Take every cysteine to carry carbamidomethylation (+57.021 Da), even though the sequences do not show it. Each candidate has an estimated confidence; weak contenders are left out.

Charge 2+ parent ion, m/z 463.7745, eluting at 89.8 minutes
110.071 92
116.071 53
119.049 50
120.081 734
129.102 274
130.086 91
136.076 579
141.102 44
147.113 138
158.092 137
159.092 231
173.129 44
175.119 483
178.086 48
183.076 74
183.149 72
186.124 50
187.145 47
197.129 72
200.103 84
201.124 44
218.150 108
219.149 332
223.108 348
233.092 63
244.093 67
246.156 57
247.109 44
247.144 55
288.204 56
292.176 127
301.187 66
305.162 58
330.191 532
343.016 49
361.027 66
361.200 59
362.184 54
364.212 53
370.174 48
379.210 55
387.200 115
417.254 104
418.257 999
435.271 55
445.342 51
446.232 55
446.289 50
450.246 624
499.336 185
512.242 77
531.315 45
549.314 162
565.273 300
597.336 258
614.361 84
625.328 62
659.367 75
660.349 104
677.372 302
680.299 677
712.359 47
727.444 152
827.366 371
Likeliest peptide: AQLDVRPK
Confidence in the match: 90%
Molecular formula: C40H71N13O12
Calculated monoisotopic mass: 925.5345 Da
Error: -0.1 ppm
Explained intensity: 13%
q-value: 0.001
Observed mass: 925.534 Da
Ions assigned:
- 147.113: y1
- 499.336: y4
- 614.361: y5
- 727.444: y6
- 200.103: b2
- 129.102: y1-H2O
- 130.086: y1-NH3
- 597.336: y5-NH3
- 183.076: b2-NH3
Another precursor seems to contribute: VFDDAGFR/2 at m/z 463.72, with y1 175.119, b2 247.144, y3 379.210, y4 450.246, y5 565.273, y6 680.299, y7 827.366

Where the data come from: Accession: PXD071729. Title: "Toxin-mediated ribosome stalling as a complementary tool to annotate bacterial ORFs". Biological source: Mycobacterium tuberculosis H37Rv. Digestion enzyme: trypsin. MS instrument: Orbitrap Eclipse.